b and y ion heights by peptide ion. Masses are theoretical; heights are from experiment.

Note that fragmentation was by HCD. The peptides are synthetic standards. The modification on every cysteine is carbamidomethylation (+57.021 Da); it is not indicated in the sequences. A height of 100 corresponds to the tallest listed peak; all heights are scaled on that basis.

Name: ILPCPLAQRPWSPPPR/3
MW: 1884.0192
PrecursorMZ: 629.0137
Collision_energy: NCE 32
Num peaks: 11
175.119 1 y1
227.175 5 b2
466.277 1 y4
560.804 2 y9(2+)
596.323 4 y10(2+)
652.865 3 y11(2+)
701.391 100 y12(2+)
781.406 12 y13(2+)
829.933 62 y14(2+)
836.441 4 y7
886.475 1 y15(2+)

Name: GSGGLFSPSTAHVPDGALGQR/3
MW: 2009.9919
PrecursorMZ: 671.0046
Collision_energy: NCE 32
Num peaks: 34
145.061 4 b2
175.119 4 y1
202.082 3 b3
259.104 14 b4
303.178 1 y2
360.199 3 y3
372.188 8 b5
407.214 5 y8(2+)
456.749 1 y9(2+)
473.283 1 y4
519.256 2 b6
525.278 5 y10(2+)
544.320 1 y5
550.262 1 b12(2+)
560.797 2 y11(2+)
601.342 23 y6
606.288 1 b7
611.320 3 y12(2+)
654.836 4 y13(2+)
703.363 40 y14(2+)
716.369 3 y7
746.879 31 y15(2+)
813.421 100 y8
820.413 33 y16(2+)
876.955 3 y17(2+)
905.466 2 y18(2+)
912.490 17 y9
933.977 3 y19(2+)
1049.549 14 y10
1099.517 1 b12
1120.586 5 y11
1221.633 2 y12
1308.666 2 y13
1405.718 2 y14

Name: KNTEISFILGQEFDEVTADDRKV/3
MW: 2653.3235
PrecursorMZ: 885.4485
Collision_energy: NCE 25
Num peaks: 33
118.086 12 y1
243.145 9 b2
402.282 17 y3
402.714 9 y7(2+)
473.235 9 b4
516.770 24 y9(2+)
517.309 19 y4
574.283 9 y10(2+)
586.320 33 b5
632.336 18 y5
647.817 18 y11(2+)
673.352 10 b6
680.859 11 b12(2+)
703.373 20 y6
712.339 16 y12(2+)
804.421 57 y7
804.879 56 y14(2+)
811.907 11 b14(2+)
820.420 17 b7
861.421 32 y15(2+)
876.428 100 b15(2+)
903.489 19 y8
917.963 19 y16(2+)
933.504 41 b8
991.497 21 y17(2+)
1032.532 18 y9
1035.013 51 y18(2+)
1046.588 20 b9
1091.555 23 y19(2+)
1147.559 21 y10
1156.076 12 y20(2+)
1206.600 30 y21(2+)
1263.622 61 y22(2+)

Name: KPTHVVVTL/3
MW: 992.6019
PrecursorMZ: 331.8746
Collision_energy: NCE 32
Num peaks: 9
132.102 51 y1
226.155 7 b2
232.634 14 b4(2+)
233.150 6 y2
282.169 28 b5(2+)
331.703 44 b6(2+)
464.262 100 b4
563.330 69 b5
662.398 32 b6

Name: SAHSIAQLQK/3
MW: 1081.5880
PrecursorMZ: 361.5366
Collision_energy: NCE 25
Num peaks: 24
147.113 36 y1
148.571 1 b3(2+)
159.076 6 b2
192.087 2 b4(2+)
194.631 7 y3(2+)
248.629 4 b5(2+)
258.661 6 y4(2+)
275.171 35 y2
284.148 12 b6(2+)
294.179 4 y5(2+)
296.135 30 b3
348.177 7 b7(2+)
383.167 56 b4
388.255 100 y3
404.719 2 b8(2+)
462.767 6 y8(2+)
496.251 47 b5
516.314 48 y4
567.289 49 b6
587.351 28 y5
695.347 14 b7
700.435 1 y6
787.467 3 y7
808.431 1 b8